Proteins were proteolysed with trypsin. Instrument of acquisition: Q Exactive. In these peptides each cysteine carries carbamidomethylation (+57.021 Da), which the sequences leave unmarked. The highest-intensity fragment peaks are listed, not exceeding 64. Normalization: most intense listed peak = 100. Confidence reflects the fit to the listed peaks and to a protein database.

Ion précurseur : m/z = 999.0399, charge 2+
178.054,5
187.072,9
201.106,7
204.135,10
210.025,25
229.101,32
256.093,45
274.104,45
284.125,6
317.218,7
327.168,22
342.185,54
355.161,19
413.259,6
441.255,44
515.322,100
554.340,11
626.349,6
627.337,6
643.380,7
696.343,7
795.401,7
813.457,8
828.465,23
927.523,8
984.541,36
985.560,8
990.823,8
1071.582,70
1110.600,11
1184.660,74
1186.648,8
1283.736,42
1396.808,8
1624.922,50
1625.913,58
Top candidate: ADSVPMLVISGVNAQPTLGK (confidence 99%)
Modified residues: none; Elemental formula: C87H149N23O28S; Intensity explained: 90%; Bond coverage: 14 of 19; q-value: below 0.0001; Measured neutral mass: 1996.065 Da; Stretches of unproven order: A1-D2, P5-M6, N13-A14, P16-T17, G19-K20
Assigned peaks: y5 515.322, y12 1184.660, y11 1071.582, y16 iso1 1625.913, PML internal 342.185, y16 1624.922, b3-H2O 256.093, b3 274.104, VPML internal 441.255, y13 1283.736, y10 984.541, PM internal 229.101, y8 828.465, QPT internal 327.168, b4-H2O 355.161, PMLVI internal 554.340, y2 204.135, b2 187.072, y9 927.523, y14 1396.808, y3 317.218, b7-H2O 696.343, y6 643.380, b8-H2O 795.401, PM-CO internal 201.106, y6-NH3 626.349